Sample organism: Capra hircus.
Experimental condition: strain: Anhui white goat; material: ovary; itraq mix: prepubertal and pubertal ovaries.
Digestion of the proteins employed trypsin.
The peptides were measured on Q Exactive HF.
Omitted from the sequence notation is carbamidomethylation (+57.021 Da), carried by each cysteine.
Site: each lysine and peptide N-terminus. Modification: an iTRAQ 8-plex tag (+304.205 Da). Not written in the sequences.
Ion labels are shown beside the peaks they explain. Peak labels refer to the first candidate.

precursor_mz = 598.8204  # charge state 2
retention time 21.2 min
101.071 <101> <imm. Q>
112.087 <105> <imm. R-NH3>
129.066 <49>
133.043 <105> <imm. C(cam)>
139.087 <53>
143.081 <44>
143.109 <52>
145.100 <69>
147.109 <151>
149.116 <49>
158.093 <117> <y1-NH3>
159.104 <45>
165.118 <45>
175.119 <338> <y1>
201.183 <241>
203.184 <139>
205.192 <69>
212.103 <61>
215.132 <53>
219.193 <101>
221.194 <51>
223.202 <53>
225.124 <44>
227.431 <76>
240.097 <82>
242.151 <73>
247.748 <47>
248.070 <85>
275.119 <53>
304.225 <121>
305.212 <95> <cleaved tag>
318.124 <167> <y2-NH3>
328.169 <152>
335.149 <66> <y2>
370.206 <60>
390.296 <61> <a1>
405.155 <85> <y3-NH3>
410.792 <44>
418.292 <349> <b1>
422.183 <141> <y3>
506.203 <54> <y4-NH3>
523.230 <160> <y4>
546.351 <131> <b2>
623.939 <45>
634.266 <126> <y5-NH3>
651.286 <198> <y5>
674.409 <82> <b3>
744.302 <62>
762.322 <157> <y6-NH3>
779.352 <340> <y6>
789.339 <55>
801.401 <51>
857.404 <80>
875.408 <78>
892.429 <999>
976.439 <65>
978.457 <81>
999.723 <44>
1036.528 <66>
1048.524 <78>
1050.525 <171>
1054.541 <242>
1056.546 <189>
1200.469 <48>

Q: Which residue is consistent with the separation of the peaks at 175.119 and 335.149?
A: The separation is 160.030, consistent with cysteine (C) with carbamidomethylation at residue mass 160.031.

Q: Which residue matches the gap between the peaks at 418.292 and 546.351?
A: gap=128.059; residue=glutamine (Q); residue mass=128.059

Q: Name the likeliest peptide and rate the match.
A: LQQTSCR
ID confidence: confident

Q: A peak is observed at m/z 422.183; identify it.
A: Peak at m/z 422.183, assigned y3: the last 3 residues (SCR), charge 1+.

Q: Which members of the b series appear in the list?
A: b1, b2 and b3.

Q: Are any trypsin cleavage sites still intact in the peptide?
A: No.

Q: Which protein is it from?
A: Retinoic acid receptor responder protein 2 (RARRES2, A0A0K0QVA4), residues 72 to 78.